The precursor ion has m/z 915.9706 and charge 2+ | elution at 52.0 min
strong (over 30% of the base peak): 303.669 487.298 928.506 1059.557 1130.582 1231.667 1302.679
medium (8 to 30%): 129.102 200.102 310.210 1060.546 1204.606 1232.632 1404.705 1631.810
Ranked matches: {"AQSELATAMAQLEAIQR": 0.90}
Backbone bonds with an ion: 7 of 16; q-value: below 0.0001; Residues whose order the peaks leave open: A1-Q2, S3-L5, A10-E13, A14-R17
Assigned peaks: 200.102 is b(2); 487.298 is y(4); 928.506 is y(8); 1059.557 is y(9); 1130.582 is y(10); 1231.667 is y(11); 1302.679 is y(12); 1631.810 is y(15)

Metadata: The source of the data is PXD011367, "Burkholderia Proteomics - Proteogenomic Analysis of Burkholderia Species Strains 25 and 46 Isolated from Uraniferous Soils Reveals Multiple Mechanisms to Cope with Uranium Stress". Source species: Burkholderia sp. H5.7(2011). Recorded for this sample: strain: SRS-46; genome: SAMN08567954; material: cells; treatment: uranyl nitrate; dose: 1000 µM uranium; time: 1 day; medium: 4 M medium with 0.04% yeast extract. The proteins had been digested by trypsin. Analysis was carried out on Q Exactive.